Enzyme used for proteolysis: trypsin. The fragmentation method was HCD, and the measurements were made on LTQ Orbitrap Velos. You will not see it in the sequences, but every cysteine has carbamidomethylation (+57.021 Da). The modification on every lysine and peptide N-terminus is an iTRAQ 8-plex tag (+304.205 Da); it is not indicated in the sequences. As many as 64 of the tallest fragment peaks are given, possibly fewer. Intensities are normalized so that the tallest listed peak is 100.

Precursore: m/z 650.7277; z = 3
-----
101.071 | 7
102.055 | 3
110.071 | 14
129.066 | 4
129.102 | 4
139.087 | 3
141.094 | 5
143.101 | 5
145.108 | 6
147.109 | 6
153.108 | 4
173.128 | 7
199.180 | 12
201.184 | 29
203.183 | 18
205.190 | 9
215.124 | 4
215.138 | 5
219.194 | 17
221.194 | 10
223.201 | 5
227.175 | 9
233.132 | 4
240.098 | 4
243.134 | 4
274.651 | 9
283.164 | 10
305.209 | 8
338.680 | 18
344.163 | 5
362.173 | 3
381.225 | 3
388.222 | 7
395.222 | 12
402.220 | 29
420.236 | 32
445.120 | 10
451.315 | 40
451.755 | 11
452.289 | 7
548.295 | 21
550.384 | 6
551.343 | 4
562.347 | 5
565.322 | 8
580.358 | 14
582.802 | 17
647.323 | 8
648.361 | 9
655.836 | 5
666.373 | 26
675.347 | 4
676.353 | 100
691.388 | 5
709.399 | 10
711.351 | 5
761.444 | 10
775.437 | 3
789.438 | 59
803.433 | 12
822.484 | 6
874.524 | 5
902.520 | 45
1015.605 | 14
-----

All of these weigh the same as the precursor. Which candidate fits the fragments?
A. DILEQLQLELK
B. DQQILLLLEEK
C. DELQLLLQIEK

Answer: B

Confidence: 99%
Assignments: 676.35: b3, 789.44: b4, 902.52: b5, 451.32: y1, 420.24: b1, 548.30: b2, 1015.61: b6, 580.36: y2, 199.18: IL-CO internal, 761.44: a4, 709.40: y3, 227.18: IL internal, 648.36: a3, 305.21: intact tag, 101.07: imm Q, 822.48: y4, 562.35: y2-H2O, 215.14: LE-CO internal, 691.39: y3-H2O, 874.52: a5, 243.13: LE internal, 102.06: imm E